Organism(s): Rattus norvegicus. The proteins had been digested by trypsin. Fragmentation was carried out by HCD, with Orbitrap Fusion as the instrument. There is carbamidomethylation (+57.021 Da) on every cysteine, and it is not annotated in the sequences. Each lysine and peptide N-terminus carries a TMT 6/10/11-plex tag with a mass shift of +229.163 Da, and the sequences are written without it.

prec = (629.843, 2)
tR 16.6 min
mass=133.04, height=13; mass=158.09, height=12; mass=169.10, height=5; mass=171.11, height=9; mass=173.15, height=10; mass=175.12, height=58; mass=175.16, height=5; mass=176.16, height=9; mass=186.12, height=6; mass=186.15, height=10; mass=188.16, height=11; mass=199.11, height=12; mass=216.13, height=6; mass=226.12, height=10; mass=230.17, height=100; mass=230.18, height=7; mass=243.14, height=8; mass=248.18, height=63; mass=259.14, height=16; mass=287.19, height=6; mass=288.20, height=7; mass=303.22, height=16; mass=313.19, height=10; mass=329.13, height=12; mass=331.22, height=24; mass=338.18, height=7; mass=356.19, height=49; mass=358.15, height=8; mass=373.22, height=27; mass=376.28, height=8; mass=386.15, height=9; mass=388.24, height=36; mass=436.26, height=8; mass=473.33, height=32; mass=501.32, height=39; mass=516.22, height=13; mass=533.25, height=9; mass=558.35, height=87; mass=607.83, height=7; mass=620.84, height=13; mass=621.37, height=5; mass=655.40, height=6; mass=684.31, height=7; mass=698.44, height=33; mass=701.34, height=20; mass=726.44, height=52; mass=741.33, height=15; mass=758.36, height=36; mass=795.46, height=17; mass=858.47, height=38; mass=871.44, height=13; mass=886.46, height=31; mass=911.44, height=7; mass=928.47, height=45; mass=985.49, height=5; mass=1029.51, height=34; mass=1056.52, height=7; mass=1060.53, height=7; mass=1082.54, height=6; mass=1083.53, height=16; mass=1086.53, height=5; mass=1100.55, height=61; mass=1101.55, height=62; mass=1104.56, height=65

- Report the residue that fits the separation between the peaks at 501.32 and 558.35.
  The match is glycine (G): gap 57.03, residue mass 57.02.

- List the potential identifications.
  1. GTLGPM[+15.9949]GAPGR (confidence 0.98)

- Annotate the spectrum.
  158.09 = y1-NH3, 175.12 = y1, 226.12 = int. GAP, 230.17 = whole tag, 287.19 = b1, 388.24 = b2, 473.33 = a3, 501.32 = b3, 558.35 = b4, 620.84 = precursor-H2O(2+), 655.40 = b5, 684.31 = y7-NH3, 701.34 = y7, 741.33 = y8-NH3, 758.36 = y8, 795.46 = b7-CH4SO, 871.44 = y9